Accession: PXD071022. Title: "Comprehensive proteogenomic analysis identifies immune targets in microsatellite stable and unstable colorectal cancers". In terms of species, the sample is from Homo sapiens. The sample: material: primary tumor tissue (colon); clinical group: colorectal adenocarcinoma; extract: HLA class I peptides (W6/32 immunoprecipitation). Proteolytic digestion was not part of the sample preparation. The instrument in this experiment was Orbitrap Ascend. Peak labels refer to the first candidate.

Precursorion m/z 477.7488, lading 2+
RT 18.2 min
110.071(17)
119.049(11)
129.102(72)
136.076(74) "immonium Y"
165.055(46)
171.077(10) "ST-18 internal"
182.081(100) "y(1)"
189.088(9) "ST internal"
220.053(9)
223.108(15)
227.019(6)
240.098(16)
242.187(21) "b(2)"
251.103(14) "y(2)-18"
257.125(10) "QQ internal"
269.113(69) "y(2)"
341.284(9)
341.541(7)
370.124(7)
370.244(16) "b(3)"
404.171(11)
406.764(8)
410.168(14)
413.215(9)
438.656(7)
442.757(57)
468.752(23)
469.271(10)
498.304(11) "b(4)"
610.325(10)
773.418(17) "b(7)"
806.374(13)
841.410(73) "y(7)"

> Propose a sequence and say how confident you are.
#1 IKQQSTSY - high, 99%

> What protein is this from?
Thyroid receptor-interacting protein 11 (TRIP11, Q15643), residues 89 to 96.

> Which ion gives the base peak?
mz=182.081; ion=y(1); description=the last residue (Y), charge 1+